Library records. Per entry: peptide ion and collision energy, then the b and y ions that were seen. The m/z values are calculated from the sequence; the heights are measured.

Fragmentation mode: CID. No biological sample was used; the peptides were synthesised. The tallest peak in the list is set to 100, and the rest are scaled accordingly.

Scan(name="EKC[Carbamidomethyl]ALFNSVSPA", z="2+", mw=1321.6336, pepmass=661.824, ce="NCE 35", mz=np.array([187.108,258.145,274.140,373.208,418.175,460.240,489.213,525.258,568.774,574.283,597.303,602.297,617.300,721.352,749.365,834.436,863.408,905.473,950.440,1049.508,1065.503,1136.541]), intensity=np.array([9,2,36,2,3,10,5,2,10,22,4,38,100,34,14,9,10,2,3,38,8,75]), assignment=["y2","b2","y3","y4","b3","y5","b4","b9++","b10++","y6","y11++","b5","b11++","y7","b6","y8","b7","y9","b8","b9","y10","b10"])

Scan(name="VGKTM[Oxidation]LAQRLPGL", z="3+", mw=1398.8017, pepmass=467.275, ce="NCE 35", mz=np.array([157.097,189.123,267.141,285.192,286.176,323.683,342.214,359.202,377.732,386.240,399.260,423.231,434.274,501.282,507.792,533.275,555.361,557.824,558.316,606.350,622.363,634.861,646.359,650.874,683.420,717.396,754.457,867.541]), intensity=np.array([3,3,2,4,48,18,5,73,7,2,8,56,6,17,2,7,17,98,89,16,35,87,9,99,100,4,10,1]), assignment=["b2","y2","b5++","b3","y3","b6++","y6++","b7++","y7++","b4","y4","b8++","y8++","b9++","y9++","b5","y5","b10++","y10++","b11++","y11++","b12++","b6","y12++","y6","b7","y7","y8"])

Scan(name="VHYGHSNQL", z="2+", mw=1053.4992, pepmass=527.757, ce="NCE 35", mz=np.array([237.135,260.160,341.159,374.203,398.180,400.198,409.693,461.235,462.210,478.223,594.278,598.294,655.316,681.310,795.353,818.379]), intensity=np.array([28,3,2,1,3,9,1,7,100,17,8,2,9,3,8,35]), assignment=["b2","y2","b6++","y3","b7++","b3","y7++","y4","b8++","y8++","b5","y5","y6","b6","b7","y7"])

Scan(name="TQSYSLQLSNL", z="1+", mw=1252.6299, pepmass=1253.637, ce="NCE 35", mz=np.array([446.261,480.209,567.241,574.320,680.325,687.404,774.436,808.384,921.468,937.499,1008.500,1024.531,1122.543,1152.589]), intensity=np.array([6,1,4,40,14,14,18,45,100,21,55,37,64,2]), assignment=["y4","b4","b5","y5","b6","y6","y7","b7","b8","y8","b9","y9","b10","y10"])